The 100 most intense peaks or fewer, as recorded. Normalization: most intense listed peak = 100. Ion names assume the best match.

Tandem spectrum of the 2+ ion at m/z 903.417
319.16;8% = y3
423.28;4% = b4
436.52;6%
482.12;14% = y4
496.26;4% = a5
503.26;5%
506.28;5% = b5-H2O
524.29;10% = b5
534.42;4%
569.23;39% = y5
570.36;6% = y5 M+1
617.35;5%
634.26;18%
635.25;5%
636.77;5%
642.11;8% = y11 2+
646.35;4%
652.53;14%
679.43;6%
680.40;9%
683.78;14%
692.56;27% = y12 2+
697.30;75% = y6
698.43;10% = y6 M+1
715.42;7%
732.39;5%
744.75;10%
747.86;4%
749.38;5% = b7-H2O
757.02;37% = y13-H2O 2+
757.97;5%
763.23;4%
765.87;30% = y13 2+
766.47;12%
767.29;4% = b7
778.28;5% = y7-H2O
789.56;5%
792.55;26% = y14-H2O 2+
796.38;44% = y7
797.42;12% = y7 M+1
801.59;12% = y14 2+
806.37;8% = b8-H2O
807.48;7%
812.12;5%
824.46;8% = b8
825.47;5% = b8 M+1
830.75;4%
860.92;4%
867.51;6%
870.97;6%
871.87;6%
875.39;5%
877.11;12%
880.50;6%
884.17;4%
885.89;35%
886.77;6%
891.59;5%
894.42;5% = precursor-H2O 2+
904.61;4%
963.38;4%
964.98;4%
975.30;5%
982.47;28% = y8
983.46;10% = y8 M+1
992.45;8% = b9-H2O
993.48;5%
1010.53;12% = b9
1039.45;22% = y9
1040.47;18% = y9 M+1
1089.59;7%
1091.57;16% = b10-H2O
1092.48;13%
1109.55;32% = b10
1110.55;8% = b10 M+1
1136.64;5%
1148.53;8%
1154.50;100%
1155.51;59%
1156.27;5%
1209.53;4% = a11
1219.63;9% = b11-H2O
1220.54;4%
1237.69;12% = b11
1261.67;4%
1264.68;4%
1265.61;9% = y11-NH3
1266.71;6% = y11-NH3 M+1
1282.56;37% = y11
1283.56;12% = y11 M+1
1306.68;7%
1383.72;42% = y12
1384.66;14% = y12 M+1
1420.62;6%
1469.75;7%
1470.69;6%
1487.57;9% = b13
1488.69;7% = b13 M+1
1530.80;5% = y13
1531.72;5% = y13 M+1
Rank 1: GFAFTENGWVQSYGSR - almost certain, 99%
Chemical formula: C82H112N22O25
Matched intensity: 59%
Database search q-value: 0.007
Protein: 5-methyltetrahydropteroyltriglutamate--homocysteine methyltransferase (metE, A0A7W7ZCC6)
Measured neutral mass: 1804.819 Da
Termini: one end was not made by the enzyme
Order not fixed by the main ion series: G1-F2, E6-N7, G14-R16

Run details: The sample derives from Granulicella sp. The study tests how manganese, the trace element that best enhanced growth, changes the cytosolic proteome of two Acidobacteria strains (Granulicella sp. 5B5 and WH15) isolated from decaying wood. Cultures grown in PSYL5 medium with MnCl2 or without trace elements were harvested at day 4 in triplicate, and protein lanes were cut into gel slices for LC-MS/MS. Conditions of this sample: strain: WH15; genome: CP042596; material: cells (cytosolic protein extract); time: day 4 of growth; medium: PSYL5 medium. The digesting enzyme was trypsin. Mass spectrometer: LTQ Orbitrap Velos. Fragmentation method: CID. MS2 resolution: low (0.5 m/z tolerance).